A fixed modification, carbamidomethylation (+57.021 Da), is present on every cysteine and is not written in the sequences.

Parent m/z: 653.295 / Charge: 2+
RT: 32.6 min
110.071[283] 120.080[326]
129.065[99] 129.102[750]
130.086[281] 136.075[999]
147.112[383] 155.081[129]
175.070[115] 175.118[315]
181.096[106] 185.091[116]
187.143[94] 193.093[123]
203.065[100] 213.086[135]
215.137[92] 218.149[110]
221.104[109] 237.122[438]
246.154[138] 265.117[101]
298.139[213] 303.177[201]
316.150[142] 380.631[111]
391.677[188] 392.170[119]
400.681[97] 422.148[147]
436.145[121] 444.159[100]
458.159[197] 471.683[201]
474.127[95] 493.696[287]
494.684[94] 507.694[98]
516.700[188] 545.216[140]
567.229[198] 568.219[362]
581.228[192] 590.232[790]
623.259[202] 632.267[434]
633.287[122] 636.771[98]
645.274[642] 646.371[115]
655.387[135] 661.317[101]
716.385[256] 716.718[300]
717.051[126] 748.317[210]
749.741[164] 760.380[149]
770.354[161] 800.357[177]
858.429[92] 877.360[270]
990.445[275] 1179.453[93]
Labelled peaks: 175.070 = a2, 175.118 = y1, 203.065 = b2, 298.139 = b3-H2O, 303.177 = y2, 316.150 = b3, 633.287 = y5, 748.317 = y6, 877.360 = y7, 990.445 = y8
Proposed peptide: DSILEDQSDQR
ID confidence: 90%
Theoretical neutral mass: 1304.5844 Da
Share of listed intensity explained: 14%
Cleavages seen: 7 of 10
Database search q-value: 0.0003
Protein: SWI/SNF-related matrix-associated actin-dependent regulator of chromatin subfamily B member 1 (SMARCB1, Q12824)
Protein positions: 251-261
Peptide ends: one end was not made by the enzyme

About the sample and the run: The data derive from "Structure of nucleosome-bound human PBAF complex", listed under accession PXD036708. Taxonomy: Homo sapiens. Sample conditions: strain: Expi293F; material: purified recombinant PBAF complex bound to acetylated nucleosome; treatment: DSS cross-linking with ADP-BeF3. Digestion enzyme: trypsin. For these measurements the instrument was Q Exactive and fragmentation was done by HCD.